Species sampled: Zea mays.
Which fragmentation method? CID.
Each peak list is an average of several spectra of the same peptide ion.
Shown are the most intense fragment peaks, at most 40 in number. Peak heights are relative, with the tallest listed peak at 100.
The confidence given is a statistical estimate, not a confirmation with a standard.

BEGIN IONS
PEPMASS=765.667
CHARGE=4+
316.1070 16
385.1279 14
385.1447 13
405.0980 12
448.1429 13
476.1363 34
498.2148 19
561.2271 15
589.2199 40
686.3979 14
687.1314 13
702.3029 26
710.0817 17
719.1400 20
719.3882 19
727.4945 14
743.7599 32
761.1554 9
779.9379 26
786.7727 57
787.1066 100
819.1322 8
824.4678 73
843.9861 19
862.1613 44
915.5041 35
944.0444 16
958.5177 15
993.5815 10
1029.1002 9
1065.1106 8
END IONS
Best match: ADEC[Carbamidomethyl]LLETAAVSIKPSGGGPEHLAILAVLK
ID confidence: 90%
Next best: none close
Matched intensity: 90%
Bond coverage: 13 of 29
Fragment annotation: y24 3+ isotope at 787.1066; y25 3+ at 824.4678; y24 3+ at 786.7727; y26 3+ at 862.1613; b5 at 589.2199; y27 3+ at 915.5041; b4 at 476.1363; y23 3+ at 743.7599; y16 2+ at 779.9379; b6 at 702.3029; y28 4+ at 719.1400; y28 4+ isotope at 719.3882; y17 2+ at 843.9861; y22 3+ at 710.0817; y19 2+ at 944.0444; b3 at 316.1070; y28 3+ at 958.5177; a5 at 561.2271; y21 3+ at 686.3979; y7 at 727.4945; a4 at 448.1429; internal-DEC[Carbamidomethyl] at 405.0980; y20 2+ at 993.5815; precursor-H2O 4+ at 761.1554; y21 2+ at 1029.1002